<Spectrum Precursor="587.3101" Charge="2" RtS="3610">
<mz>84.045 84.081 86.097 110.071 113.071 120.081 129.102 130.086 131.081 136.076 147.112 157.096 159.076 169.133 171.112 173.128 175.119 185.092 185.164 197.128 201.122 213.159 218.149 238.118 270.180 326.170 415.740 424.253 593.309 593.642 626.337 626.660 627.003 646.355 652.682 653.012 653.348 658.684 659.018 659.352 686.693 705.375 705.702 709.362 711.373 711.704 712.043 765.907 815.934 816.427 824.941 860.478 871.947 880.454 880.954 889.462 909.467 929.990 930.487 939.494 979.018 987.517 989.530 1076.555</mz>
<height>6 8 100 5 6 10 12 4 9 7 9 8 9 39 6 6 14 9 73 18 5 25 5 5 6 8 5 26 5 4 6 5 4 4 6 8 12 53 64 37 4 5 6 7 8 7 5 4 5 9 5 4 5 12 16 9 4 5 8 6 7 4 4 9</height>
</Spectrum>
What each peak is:
m/z 147.112: y1
m/z 218.149: y2
m/z 646.355: y5
m/z 860.478: y7
m/z 989.530: y8
m/z 1076.555: y9
m/z 185.092: b2
m/z 129.102: y1-H2O
m/z 130.086: y1-NH3
m/z 201.122: y2-NH3
m/z 157.096: a2
m/z 84.045: imm(E-H2O)
m/z 84.081: imm(K-NH3)
m/z 86.097: imm(L/I)
Proposed sequence: PSETLWEIAK
Confidence in the match: secure, 99%
Monoisotopic mass: 1172.6077 Da; Precursor mass error: -1.8 ppm; Bonds covered: 6 of 9; Precursor neutral mass: 1172.606 Da; Residues whose order the peaks leave open: T4-L5, W6-I8

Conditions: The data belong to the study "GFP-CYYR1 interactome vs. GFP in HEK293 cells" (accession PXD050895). Species sampled: Homo sapiens. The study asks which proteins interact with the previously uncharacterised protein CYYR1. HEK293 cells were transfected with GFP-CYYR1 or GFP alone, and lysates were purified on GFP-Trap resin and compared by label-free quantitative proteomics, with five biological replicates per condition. Recorded for this sample: strain: HEK293; material: cell lysate; extract: GFP-Trap affinity pull-down. Cleaved with trypsin. Instrument: Q Exactive HF-X, HCD.